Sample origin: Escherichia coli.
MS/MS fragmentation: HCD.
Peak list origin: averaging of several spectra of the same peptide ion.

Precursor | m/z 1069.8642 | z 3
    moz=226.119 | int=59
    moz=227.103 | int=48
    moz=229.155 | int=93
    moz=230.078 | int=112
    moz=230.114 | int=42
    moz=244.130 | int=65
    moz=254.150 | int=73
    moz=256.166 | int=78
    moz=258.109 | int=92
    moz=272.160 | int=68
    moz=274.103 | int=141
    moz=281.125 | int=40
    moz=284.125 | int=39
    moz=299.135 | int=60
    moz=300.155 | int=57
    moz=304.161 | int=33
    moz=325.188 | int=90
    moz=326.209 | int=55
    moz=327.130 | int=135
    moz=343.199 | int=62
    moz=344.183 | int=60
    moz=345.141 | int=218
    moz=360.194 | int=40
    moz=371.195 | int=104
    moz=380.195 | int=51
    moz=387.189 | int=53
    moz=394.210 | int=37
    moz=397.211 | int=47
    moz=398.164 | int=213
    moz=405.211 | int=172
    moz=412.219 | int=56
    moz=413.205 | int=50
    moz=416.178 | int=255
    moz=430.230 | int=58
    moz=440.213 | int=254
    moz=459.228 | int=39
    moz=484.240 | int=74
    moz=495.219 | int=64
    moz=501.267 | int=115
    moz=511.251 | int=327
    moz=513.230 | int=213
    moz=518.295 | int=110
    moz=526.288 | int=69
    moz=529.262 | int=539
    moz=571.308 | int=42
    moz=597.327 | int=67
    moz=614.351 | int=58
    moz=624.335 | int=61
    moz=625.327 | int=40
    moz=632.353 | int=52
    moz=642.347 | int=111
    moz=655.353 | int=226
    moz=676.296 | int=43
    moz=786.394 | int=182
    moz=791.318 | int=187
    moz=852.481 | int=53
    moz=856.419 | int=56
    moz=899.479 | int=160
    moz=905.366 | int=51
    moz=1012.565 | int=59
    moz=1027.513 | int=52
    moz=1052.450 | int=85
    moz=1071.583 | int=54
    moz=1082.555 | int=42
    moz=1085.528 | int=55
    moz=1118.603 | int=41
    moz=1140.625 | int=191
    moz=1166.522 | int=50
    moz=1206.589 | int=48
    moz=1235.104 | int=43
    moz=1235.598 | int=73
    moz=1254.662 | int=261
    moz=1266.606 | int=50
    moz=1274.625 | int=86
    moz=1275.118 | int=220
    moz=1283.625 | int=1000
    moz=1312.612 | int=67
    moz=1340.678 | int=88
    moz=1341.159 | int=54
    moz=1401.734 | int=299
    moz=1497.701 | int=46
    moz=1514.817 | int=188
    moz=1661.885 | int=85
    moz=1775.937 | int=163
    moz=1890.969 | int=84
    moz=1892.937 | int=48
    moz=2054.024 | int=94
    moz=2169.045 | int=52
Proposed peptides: {"AISADAIPGGSVDYDNFLFNAGLLMHITER": "very strong, 99%"}
Modified residues: none
Formula: C143H219N37O45S
Explained intensity: 72%
Explained peaks: 226.12 = GSV-H2O internal, 230.08 = DN internal, 244.13 = GSV internal, 254.15 = b3-H2O+, 258.11 = ADA internal, 272.16 = b3+, 274.10 = SAD internal, 299.14 = PGGS internal, 300.16 = DAI internal, 304.16 = y2+, 325.19 = b4-H2O+, 343.20 = b4+, 344.18 = ITE internal, 345.14 = SADA internal, 371.20 = ADAI internal, 387.19 = ISAD internal, 397.21 = DAIP internal, 405.21 = y3+, 440.21 = b5-H2O+, 501.27 = y4-NH3+, 511.25 = b6-H2O+, 513.23 = PGGSVD internal, 518.30 = y4+, 526.29 = y9-H2O++, 529.26 = b6+, 614.35 = a7+, 624.34 = b7-H2O+, 642.35 = b7+, 655.35 = y5+, 786.39 = y6+, 899.48 = y7+, 1012.57 = y8+, 1027.51 = y17++, 1140.63 = y10+, 1206.59 = y21++, 1235.10 = y22++, 1235.60 = y22++ iso1, 1254.66 = y11+, 1274.63 = y23-H2O++, 1275.12 = y23-NH3++, 1283.63 = y23++, 1401.73 = y12+, 1514.82 = y13+, 1661.89 = y14+, 1775.94 = y15+, 1890.97 = y16+, 2054.02 = y17+, 2169.05 = y18+